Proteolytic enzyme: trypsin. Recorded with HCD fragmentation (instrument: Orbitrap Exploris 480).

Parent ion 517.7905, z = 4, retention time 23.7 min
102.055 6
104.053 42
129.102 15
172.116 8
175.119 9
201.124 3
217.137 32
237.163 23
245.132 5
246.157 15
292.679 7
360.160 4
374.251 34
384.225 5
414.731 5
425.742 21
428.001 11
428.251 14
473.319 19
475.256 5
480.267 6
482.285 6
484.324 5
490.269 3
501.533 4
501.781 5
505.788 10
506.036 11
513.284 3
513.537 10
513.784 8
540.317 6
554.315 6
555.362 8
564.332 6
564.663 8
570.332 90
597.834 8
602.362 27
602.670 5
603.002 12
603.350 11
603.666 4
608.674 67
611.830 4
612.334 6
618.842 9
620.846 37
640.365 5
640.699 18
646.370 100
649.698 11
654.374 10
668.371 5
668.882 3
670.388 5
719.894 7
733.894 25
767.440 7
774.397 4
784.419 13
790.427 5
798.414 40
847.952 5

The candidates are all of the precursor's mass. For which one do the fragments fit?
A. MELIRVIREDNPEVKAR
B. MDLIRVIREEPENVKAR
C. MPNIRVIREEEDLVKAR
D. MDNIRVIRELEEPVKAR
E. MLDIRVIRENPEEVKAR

E fits best. Counting the matched b and y ions gives 11 for A, 10 for B, 10 for C, 11 for D and 16 for E.

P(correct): 99%
Labelled peaks: 102.055 immonium E; 104.053 immonium M; 175.119 y1; 217.137 a2; 237.163 y4(2+); 245.132 b2; 246.157 y2; 292.679 y5-18(2+); 360.160 b3; 374.251 y3; 414.731 y7(2+); 428.001 y14(4+); 428.251 EVKA internal; 473.319 y4; 513.284 precursor-18(4+); 513.537 precursor-17(4+); 513.784 precursor-17(4+) isotope; 570.332 y14(3+); 602.362 y5; 608.674 y15(3+); 612.334 b10-17(2+); 620.846 b10(2+); 646.370 y16(3+); 733.894 b12(2+); 798.414 b13(2+); 847.952 b14(2+)